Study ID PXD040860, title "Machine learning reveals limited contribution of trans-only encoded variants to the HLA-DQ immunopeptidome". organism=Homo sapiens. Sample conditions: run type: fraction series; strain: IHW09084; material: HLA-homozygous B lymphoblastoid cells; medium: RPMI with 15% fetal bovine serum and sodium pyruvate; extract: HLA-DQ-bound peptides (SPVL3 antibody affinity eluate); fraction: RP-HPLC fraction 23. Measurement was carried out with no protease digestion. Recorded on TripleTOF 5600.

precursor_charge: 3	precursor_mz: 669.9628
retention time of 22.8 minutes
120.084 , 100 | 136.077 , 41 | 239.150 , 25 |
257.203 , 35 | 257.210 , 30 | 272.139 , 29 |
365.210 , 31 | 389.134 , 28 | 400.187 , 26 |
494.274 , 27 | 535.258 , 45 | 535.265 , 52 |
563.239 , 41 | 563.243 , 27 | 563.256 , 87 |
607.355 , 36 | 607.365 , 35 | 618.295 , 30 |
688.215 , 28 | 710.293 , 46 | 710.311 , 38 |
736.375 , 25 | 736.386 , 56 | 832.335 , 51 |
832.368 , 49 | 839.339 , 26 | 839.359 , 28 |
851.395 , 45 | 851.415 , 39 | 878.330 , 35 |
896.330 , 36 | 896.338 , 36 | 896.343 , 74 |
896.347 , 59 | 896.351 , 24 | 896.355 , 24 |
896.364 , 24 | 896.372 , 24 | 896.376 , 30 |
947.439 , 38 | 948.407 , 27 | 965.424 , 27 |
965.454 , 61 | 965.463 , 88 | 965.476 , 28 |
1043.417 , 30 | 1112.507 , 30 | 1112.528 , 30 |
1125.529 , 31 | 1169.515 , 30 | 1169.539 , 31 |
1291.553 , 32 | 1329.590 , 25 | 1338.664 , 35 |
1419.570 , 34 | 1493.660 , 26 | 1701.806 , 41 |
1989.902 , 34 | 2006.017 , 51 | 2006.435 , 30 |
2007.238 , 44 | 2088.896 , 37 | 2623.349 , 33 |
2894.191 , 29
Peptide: DRQYM(ox)EGFNDELEAFK, 0.99
Formula: C87H126N22O31S; Share of listed intensity explained: 28%; Bond coverage: 10 of 15; Taxon: Homo sapiens; Measured neutral mass: 2006.867 Da
Fragment assignments: 136.08 = imm. Y, 272.14 = b2, 400.19 = b3, 535.26 = a4, 563.26 = b4, 607.36 = y5, 710.29 = b5, 736.39 = y6, 839.34 = b6, 851.42 = y7, 878.33 = b7-H2O, 896.36 = b7, 947.44 = y8-H2O, 965.45 = y8, 1043.42 = b8, 1112.53 = y9, 1169.54 = y10